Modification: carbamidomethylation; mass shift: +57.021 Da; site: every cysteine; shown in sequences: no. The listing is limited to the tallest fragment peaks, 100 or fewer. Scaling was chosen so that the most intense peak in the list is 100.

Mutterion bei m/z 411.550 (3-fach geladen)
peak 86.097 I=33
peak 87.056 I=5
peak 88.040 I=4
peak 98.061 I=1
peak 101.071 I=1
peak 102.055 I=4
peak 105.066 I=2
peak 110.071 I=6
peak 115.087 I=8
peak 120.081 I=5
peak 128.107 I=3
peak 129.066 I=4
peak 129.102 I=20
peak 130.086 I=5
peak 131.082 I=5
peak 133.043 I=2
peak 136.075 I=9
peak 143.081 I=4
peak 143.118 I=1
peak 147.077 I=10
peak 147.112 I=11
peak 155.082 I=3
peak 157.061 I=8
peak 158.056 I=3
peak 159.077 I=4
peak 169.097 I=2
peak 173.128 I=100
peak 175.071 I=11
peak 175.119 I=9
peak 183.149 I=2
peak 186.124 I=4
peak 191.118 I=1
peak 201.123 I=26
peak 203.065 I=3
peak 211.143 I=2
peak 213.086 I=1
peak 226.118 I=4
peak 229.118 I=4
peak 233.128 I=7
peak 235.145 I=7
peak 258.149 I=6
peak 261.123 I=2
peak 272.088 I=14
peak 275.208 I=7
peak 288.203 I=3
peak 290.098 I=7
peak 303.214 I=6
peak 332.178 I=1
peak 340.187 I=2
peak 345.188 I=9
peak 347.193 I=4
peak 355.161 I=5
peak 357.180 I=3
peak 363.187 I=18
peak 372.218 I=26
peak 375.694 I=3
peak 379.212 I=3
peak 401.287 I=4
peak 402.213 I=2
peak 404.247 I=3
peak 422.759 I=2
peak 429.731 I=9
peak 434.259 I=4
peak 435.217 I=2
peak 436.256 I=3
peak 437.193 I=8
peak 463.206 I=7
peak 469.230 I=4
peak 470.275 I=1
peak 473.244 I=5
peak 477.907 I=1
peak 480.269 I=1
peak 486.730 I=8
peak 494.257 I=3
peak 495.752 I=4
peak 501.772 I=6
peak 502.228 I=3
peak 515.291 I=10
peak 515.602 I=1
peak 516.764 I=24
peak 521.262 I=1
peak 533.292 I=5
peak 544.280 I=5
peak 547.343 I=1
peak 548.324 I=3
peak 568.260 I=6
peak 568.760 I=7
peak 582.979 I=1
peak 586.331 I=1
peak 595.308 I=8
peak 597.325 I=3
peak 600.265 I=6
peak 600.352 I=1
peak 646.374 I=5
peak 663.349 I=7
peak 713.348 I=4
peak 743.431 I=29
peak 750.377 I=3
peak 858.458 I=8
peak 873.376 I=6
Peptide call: SISSDPLEEKK
Confidence: confident
Close rivals: none
Modified residues: none
Explained intensity: 57%
Backbone bonds with an ion: 9 of 10
Protein match: Structure-specific endonuclease subunit SLX4 (SLX4, Q8IY92)
Fragment annotation: [(86.097, "immonium L/I"), (88.040, "immonium D"), (102.055, "immonium E"), (129.102, "y1-18"), (130.086, "y1-17"), (147.077, "int(SS-28)"), (147.112, "y1"), (157.061, "int(SS-18)"), (173.128, "a2"), (175.071, "int(SS)"), (183.149, "int(PL-28)"), (201.123, "b2"), (203.065, "int(SD)"), (211.143, "int(PL)"), (213.086, "int(DP)"), (272.088, "int(SSD-18)"), (275.208, "y2"), (290.098, "int(SSD)"), (340.187, "int(PLE)"), (357.180, "b4-18"), (372.218, "y6^2"), (404.247, "y3"), (429.731, "y7^2"), (469.230, "int(PLEE)"), (473.244, "y8^2"), (516.764, "y9^2"), (533.292, "y4"), (597.325, "int(PLEEK)"), (646.374, "y5"), (743.431, "y6"), (858.458, "y7")]

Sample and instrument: The specimen is from Homo sapiens. Sample conditions: strain: U2OS; treatment: untreated; time: 0 h; extract: His10-SUMO-2 conjugate purification (denaturing). Digestion protease: trypsin. Fragmented using HCD.